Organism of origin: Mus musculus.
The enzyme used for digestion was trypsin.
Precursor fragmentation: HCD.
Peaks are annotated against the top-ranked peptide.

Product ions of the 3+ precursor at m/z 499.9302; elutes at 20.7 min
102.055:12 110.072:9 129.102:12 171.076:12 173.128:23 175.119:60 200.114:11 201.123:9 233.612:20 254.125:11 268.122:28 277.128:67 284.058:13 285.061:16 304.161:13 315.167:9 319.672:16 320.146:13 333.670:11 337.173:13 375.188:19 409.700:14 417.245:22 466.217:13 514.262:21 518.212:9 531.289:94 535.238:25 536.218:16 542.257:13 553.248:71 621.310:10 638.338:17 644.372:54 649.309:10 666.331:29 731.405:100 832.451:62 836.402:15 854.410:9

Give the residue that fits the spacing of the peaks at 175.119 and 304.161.
The spacing comes out at 129.042. That corresponds to glutamate (E), residue mass 129.043.

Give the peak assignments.
m/z 175.119: y1
m/z 304.161: y2
m/z 417.245: y3
m/z 531.289: y4
m/z 644.372: y5
m/z 731.405: y6
m/z 832.451: y7
m/z 200.114: b1
m/z 337.173: b2
m/z 466.217: b3
m/z 233.612: b3^2
m/z 553.248: b4
m/z 277.128: b4^2
m/z 666.331: b5
m/z 333.670: b5^2
m/z 854.410: b7
m/z 514.262: y4-17
m/z 320.146: b2-17
m/z 535.238: b4-18
m/z 536.218: b4-17
m/z 268.122: b4-18^2
m/z 649.309: b5-17
m/z 375.188: b6-18^2
m/z 836.402: b7-18
m/z 638.338: a5
m/z 173.128: int(SL-28)
m/z 201.123: int(SL)
m/z 315.167: int(SLN)
m/z 102.055: imm(E)
m/z 110.072: imm(H)

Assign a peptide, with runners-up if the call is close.
[Carbamyl]-RHESLTSLNLER
Estimated confidence: probable, 90%